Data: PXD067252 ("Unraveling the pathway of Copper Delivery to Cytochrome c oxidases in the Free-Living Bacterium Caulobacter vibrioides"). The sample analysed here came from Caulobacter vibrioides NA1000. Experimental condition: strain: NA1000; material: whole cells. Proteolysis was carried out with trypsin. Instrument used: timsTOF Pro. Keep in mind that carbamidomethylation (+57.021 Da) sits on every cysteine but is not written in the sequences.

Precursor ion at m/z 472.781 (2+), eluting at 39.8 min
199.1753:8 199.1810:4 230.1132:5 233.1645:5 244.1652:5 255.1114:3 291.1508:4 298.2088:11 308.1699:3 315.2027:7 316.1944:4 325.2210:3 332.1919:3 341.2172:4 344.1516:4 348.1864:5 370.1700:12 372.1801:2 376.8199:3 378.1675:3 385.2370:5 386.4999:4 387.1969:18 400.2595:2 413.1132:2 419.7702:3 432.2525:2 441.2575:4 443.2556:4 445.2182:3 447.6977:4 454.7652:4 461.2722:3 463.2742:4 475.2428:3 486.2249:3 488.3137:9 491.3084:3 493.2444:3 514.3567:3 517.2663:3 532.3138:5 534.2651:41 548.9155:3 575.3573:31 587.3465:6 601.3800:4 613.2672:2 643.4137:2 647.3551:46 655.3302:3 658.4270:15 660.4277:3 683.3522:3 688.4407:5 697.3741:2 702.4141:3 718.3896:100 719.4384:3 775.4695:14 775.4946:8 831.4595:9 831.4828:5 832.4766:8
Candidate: LLALFPDR
Assignment confidence: near certain
Also possible: none in contention
Modifications: none; Elemental formula: C45H73N11O11; Theoretical neutral mass: 943.5491 Da; Intensity explained: 47%; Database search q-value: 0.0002; Neutral mass: 943.547 Da
Annotated peaks: 199.1810 is a2 | 298.2088 is b3 | 370.1700 is y3-NH3 | 387.1969 is y3 | 534.2651 is y4 | 647.3551 is y5 | 718.3896 is y6 | 831.4828 is y7
Looks chimeric with: GISLFLAPK (2+, m/z 473.29): 244.1652 is y2 | 315.2027 is y3 | 575.3573 is y5 | 688.4407 is y6 | 702.4141 is b7 | 775.4695 is y7